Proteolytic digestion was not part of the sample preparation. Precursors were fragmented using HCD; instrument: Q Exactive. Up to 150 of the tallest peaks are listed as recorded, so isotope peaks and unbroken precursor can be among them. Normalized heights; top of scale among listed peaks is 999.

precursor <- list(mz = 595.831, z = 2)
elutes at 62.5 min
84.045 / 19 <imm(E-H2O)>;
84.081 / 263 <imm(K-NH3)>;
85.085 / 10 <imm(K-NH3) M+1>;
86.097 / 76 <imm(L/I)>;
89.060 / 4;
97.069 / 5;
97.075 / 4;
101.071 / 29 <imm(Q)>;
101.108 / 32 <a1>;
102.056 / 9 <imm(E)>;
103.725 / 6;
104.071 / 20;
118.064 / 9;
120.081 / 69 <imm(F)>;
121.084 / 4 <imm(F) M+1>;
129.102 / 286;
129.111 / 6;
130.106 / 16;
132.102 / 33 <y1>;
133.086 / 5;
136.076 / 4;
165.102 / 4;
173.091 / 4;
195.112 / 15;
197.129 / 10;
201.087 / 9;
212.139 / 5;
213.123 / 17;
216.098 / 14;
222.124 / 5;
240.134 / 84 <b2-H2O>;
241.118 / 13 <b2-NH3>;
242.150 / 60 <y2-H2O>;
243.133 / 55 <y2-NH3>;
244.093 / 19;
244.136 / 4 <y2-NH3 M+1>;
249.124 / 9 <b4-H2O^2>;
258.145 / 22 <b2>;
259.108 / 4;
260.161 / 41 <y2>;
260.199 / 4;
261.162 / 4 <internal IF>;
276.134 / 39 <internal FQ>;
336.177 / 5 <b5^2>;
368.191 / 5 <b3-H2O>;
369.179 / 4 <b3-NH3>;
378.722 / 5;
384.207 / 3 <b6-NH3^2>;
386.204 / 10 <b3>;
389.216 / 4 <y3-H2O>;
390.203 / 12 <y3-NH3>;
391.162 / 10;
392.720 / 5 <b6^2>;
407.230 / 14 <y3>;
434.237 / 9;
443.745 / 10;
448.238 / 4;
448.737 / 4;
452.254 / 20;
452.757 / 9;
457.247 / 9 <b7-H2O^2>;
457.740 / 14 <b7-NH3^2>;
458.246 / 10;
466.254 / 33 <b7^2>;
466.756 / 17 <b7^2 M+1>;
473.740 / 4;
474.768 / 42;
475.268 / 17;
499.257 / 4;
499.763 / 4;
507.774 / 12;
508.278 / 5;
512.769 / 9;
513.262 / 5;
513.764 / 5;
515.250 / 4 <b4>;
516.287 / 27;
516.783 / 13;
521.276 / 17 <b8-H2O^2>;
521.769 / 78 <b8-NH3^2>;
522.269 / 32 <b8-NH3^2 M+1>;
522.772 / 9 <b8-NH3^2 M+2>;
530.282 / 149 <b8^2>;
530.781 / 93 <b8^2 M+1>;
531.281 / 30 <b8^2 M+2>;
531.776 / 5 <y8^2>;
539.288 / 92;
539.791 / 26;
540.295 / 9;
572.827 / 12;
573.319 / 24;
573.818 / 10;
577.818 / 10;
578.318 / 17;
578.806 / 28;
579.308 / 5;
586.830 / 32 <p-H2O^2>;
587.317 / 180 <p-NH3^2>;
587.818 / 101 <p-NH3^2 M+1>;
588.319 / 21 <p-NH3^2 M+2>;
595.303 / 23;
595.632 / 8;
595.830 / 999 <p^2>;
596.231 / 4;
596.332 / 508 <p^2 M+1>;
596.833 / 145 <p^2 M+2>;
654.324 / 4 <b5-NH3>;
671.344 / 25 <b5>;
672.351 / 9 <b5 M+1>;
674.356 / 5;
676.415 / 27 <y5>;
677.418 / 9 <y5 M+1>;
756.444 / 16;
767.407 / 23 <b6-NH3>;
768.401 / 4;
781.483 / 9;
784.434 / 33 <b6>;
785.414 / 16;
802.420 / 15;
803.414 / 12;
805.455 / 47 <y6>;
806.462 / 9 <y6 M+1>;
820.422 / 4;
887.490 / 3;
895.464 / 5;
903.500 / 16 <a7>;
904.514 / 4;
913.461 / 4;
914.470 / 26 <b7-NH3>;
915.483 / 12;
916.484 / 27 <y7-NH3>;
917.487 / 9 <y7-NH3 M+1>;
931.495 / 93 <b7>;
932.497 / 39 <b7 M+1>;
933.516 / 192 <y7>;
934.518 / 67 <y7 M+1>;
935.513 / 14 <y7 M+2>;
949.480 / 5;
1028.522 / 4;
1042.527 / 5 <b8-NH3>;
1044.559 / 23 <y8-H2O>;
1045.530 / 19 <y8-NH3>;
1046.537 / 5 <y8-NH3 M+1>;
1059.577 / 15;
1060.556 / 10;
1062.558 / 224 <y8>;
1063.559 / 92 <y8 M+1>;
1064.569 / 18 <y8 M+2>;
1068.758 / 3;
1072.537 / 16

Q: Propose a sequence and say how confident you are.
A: KEQERIFQL, 0.99

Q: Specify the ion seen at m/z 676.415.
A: m/z 676.415: y5, the last 5 residues (RIFQL), charge 1+.

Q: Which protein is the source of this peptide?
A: FGFR1 oncogene partner 2 (FGFR1OP2, Q9NVK5), residues 199 to 207.